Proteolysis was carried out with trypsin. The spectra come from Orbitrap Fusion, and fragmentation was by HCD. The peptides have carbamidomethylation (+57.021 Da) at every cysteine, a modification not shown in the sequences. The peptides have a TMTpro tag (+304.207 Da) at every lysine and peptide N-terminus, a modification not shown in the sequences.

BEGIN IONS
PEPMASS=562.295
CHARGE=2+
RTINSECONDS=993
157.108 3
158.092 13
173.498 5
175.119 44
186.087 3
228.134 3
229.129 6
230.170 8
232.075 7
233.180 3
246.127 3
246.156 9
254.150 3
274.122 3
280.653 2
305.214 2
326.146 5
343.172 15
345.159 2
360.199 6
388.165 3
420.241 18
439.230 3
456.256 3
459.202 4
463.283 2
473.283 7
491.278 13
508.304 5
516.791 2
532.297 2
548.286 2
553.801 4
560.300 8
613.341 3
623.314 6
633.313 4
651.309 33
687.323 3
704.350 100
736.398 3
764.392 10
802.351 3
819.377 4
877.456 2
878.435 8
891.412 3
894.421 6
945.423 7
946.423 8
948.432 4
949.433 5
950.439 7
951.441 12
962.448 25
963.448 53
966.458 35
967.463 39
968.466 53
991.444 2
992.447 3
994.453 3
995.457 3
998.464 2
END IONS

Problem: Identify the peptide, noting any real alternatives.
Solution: DACLNAR, probability 99%

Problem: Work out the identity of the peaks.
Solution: 157.108 [y1-H2O], 158.092 [y1-NH3], 175.119 [y1], 186.087 [internal-NA], 228.134 [internal-LN], 229.129 [y2-NH3], 232.075 [internal-AC], 246.127 [internal-CL-CO], 246.156 [y2], 274.122 [internal-CL], 305.214 [tag ion], 343.172 [y3-NH3], 345.159 [internal-ACL], 360.199 [y3], 388.165 [internal-CLN], 420.241 [b1], 456.256 [y4-NH3], 459.202 [internal-ACLN], 463.283 [a2], 473.283 [y4], 491.278 [b2], 623.314 [a3], 633.313 [y5], 651.309 [b3], 687.323 [y6-NH3], 704.350 [y6], 736.398 [a4], 764.392 [b4], 878.435 [b5]

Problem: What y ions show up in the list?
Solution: y1, y2, y3, y4, y5 and y6.

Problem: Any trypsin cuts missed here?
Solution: No missed sites.

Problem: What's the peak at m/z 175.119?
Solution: m/z 175.119 represents y1, namely the last residue (R), charge 1+.

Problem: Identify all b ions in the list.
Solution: b1, b2, b3, b4 and b5.